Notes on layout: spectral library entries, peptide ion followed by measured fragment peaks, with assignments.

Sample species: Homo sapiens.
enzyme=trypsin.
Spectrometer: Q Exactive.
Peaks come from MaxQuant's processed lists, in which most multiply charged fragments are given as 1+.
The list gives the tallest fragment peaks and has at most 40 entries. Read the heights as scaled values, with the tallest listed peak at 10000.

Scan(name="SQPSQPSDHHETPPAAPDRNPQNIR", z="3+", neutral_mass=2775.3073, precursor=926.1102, ions=[(198.09,721,"b2-H2O"),(199.07,1549,"b2-NH3"),(202.12,1554),(204.09,278),(209.09,226),(216.10,10000,"b2"),(295.14,6567,"b3-H2O"),(313.15,5654,"b3"),(399.20,257),(400.18,313,"b4"),(417.21,281),(510.23,994,"b5-H2O"),(528.24,731,"b5"),(612.26,1360,"internal PSQPSD"),(627.36,780,"y5"),(714.87,253,"y13-NH3++"),(724.38,527,"y6-NH3"),(741.40,288,"y6"),(749.33,291),(750.71,584),(773.91,700,"y14++"),(804.33,316),(849.08,217),(897.50,2161,"y7"),(975.49,1655,"y17++"),(976.99,215),(1015.42,236),(1116.50,721),(1117.05,231),(1232.58,311,"y22++"),(1272.64,270),(1273.11,270),(1331.56,419,"b12"),(1348.70,399,"y12"),(1445.76,2092,"y13"),(1675.85,1078,"y15"),(1812.91,1556,"y16"),(1950.98,2932),(2249.08,8198,"y20"),(2561.23,9175,"y23")])
Confidence: very strong